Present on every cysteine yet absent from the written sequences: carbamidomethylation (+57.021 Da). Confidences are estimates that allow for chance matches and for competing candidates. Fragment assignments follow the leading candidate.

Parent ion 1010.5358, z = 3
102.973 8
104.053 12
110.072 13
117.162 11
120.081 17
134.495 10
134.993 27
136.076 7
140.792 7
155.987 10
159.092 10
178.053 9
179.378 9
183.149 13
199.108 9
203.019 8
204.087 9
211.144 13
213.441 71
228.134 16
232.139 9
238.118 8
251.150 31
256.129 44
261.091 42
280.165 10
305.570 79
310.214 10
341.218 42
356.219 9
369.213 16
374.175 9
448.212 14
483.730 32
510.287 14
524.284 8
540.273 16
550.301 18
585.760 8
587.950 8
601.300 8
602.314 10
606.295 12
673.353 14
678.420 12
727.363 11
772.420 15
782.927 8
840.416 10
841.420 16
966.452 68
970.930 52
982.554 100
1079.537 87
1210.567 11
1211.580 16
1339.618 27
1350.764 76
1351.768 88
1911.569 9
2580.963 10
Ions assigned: 510.287 is y4 | 673.353 is y5 | 772.420 is y6 | 982.554 is y8 | 1350.764 is y12 | 251.150 is b2 | 550.301 is b5 | 448.212 is b8²⁺ | 966.452 is b9 | 483.730 is b9²⁺ | 1079.537 is b10 | 540.273 is b10²⁺ | 1210.567 is b11 | 1339.618 is b12 | 840.416 is b15²⁺ | 183.149 is internal LP-CO | 199.108 is internal PT | 211.144 is internal LP | 228.134 is internal LN | 238.118 is internal PTG-H2O | 256.129 is internal PTG | 261.091 is internal ME | 310.214 is internal PIV | 341.218 is internal LNL | 369.213 is internal LPTG | 374.175 is internal IME | 602.314 is internal PIVYE | 104.053 is Imm-M | 110.072 is Imm-H | 136.076 is Imm-Y | 1211.580 is b11 13C | 1351.768 is y12 13C
Best hit: HLEGLSEEAIMELNLPTGIPIVYELDK(+6.02)
Match probability: 90%
Modified residues: a heavy SILAC label on K27
Calculated monoisotopic mass: 3028.5774 Da
Precursor error: +2.7 ppm
Explained intensity: 65%
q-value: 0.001
Protein's organism: Mus musculus
Neutral mass: 3028.586 Da

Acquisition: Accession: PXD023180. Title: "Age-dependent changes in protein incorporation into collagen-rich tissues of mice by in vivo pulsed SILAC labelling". Sample: Mus musculus. Sample conditions: treatment: pulsed SILAC heavy lysine diet. Protease used: trypsin. Tandem mass spectra were obtained by HCD.